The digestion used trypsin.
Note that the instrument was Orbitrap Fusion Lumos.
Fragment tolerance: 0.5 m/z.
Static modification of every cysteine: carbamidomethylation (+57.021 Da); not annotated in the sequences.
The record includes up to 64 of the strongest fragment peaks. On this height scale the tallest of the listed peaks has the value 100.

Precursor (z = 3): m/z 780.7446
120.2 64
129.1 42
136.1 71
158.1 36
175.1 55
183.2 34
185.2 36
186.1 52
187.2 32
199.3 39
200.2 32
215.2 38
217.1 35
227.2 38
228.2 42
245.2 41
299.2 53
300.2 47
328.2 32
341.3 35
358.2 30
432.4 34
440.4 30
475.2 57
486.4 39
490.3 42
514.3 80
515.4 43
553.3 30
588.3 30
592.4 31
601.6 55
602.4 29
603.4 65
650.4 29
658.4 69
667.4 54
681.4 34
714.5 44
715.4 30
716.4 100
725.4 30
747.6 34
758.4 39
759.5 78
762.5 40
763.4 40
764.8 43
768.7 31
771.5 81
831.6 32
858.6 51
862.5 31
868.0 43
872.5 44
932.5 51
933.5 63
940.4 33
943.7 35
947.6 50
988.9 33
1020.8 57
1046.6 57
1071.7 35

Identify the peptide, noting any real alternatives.
ESM[Oxidation]EIIQAHGATLAGVLISLDR
Reliability: 0.99

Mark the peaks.
175.1: y1+; 490.3: y4+; 603.4: y5+; 716.4: y6+; 872.5: y8+; 943.7: y9+; 747.6: y15++; 868.0: y17++; 217.1: b2+; 592.4: b11++; 763.4: b15++; 588.3: b5-H2O+